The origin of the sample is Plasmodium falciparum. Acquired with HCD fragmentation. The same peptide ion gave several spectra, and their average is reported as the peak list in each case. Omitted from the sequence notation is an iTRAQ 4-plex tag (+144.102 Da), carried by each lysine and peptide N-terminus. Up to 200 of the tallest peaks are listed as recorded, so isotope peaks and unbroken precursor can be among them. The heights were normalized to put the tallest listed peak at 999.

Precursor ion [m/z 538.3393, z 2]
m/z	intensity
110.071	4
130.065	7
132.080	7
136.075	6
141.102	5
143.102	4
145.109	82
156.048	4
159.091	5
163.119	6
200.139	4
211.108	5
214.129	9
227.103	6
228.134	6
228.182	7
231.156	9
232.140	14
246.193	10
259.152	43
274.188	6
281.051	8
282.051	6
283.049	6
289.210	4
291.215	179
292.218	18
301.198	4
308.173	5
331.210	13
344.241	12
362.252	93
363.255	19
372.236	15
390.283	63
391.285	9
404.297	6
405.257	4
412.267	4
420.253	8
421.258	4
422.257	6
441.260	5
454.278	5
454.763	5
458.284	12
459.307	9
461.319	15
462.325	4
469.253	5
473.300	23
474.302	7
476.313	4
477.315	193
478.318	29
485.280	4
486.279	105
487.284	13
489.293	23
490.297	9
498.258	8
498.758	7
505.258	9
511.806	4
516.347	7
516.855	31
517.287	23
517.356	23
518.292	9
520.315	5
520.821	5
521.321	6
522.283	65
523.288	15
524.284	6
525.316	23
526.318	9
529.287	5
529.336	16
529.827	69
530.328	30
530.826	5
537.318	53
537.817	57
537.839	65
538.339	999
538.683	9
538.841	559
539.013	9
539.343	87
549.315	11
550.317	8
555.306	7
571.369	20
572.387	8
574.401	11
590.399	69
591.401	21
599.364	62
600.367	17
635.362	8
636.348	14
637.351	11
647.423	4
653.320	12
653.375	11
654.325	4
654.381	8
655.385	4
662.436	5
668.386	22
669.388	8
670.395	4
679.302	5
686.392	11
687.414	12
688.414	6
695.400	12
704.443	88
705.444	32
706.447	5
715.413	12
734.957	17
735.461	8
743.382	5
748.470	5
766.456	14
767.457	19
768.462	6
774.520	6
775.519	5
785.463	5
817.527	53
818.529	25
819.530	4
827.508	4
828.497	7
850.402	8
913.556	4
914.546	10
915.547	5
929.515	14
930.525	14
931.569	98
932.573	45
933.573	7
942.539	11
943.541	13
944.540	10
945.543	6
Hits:
1. NINISVK | 0.99
PTMs: only the fixed ones | Elemental formula: C42[13C]6H86N12[15N]2O13 | Explained intensity: 70% | Backbone bonds with an ion: 6 of 6
Peak assignments: 291.215 = y1, 390.283 = y2, 477.315 = y3, 590.399 = y4, 704.443 = y5, 817.527 = y6, 259.152 = b1, 372.236 = b2, 486.279 = b3, 599.364 = b4, 686.392 = b5, 785.463 = b6, 274.188 = y1-NH3, 459.307 = y3-H2O, 572.387 = y4-H2O, 687.414 = y5-NH3, 469.253 = b3-NH3, 668.386 = b5-H2O, 767.457 = b6-H2O, 231.156 = a1, 344.241 = a2, 458.284 = a3, 571.369 = a4, 529.336 = p-H2O²⁺, 529.827 = p-NH3²⁺, 538.339 = p²⁺, 200.139 = internal-IN-CO, 228.134 = internal-IN, 145.109 = tag ion, 292.218 = y1+i, 391.285 = y2+i, 478.318 = y3+i, 487.284 = b3+i, 530.328 = p-NH3²⁺+i, 530.826 = p-NH3²⁺+2i, 538.841 = p²⁺+i, 539.343 = p²⁺+2i, 591.401 = y4+i, 600.367 = b4+i, 669.388 = b5-H2O+i, 670.395 = b5-H2O+2i, 688.414 = y5-NH3+i, 705.444 = y5+i, 706.447 = y5+2i, 768.462 = b6-H2O+i, 818.529 = y6+i, 819.530 = y6+2i